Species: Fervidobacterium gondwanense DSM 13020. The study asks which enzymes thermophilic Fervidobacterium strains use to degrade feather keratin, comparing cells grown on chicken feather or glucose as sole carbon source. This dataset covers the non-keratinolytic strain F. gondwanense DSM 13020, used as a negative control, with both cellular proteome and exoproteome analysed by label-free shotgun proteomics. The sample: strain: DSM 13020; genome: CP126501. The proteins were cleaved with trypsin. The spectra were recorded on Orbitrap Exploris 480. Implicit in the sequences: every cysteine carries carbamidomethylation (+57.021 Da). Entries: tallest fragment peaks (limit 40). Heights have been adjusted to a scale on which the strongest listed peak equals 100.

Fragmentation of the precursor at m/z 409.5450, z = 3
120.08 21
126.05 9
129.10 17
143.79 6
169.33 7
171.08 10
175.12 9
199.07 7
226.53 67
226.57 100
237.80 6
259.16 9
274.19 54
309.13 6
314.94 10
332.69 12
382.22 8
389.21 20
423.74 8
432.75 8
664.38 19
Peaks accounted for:
175.12,y1
274.19,y2
389.21,y3
259.16,y4++
664.38,y5
332.69,y5++
432.75,y7++
423.74,y7-H2O++
199.07,b2-NH3
120.08,Imm-F
Potential peptides:
  QSM(+15.99)TVFKDVR (0.99)
Molecular formula: C52H87N15O17S
Error: +0.5 ppm
Matched intensity: 40%
Source protein: Monosaccharide ABC transporter substrate-binding protein, CUT2 family (SAMN02745226_00333, A0A1M7RY77)
Taxon: Fervidobacterium gondwanense